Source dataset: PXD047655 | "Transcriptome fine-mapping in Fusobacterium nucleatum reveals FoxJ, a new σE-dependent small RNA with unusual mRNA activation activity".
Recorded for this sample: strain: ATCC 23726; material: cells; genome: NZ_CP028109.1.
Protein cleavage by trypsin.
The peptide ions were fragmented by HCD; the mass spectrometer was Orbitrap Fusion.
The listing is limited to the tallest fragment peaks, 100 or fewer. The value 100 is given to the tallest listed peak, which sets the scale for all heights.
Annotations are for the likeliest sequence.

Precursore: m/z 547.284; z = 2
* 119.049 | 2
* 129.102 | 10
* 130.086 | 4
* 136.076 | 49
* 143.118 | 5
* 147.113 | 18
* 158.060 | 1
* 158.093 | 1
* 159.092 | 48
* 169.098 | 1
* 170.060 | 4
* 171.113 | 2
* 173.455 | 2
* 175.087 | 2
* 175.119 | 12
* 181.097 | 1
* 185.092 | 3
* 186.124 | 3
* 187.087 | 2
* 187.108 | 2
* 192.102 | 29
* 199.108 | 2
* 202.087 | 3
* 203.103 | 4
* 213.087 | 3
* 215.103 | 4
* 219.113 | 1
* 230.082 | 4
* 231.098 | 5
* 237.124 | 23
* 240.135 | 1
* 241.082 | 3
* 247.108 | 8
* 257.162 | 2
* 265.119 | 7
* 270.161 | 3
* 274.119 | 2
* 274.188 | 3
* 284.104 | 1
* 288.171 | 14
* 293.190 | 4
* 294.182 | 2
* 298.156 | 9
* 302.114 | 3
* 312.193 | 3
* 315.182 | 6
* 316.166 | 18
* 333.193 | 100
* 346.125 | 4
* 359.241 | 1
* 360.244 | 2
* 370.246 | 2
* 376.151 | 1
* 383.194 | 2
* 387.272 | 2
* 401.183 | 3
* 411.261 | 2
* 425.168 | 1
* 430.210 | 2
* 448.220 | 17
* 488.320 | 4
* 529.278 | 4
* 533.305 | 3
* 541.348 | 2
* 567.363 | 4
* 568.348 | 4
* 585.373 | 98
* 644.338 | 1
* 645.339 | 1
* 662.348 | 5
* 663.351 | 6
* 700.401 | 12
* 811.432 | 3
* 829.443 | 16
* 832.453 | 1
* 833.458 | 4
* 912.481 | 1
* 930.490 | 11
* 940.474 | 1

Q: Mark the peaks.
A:
mz,ion
136.08,imm. Y
158.09,y1-NH3
171.11,internal-PT-CO
175.12,y1
181.10,internal-PT-H2O
185.09,internal-DP-CO
199.11,internal-PT
203.10,internal-TE-CO
213.09,internal-DP
231.10,internal-TE
237.12,a2
247.11,b2-H2O
257.16,y2-NH3
265.12,b2
274.19,y2
293.19,y5^2+
294.18,internal-PTL-H2O
312.19,internal-PTL
346.13,internal-TED
370.25,y3-NH3
376.15,b3-H2O
387.27,y3
411.26,internal-PTLV
488.32,y4
567.36,y5-H2O
568.35,y5-NH3
585.37,y5
700.40,y6
811.43,y7-H2O
829.44,y7
912.48,y8-H2O
930.49,y8

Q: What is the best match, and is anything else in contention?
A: YTEDPTLVR
P(correct): 0.90

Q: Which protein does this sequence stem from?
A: Histidine--tRNA ligase (hisS, Q8RGJ5), residues 250 to 258.

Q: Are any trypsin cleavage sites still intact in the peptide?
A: Zero.

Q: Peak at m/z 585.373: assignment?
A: The ion y5 accounts for m/z 585.373: the last 5 residues (PTLVR), charge 1+.

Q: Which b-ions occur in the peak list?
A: b2.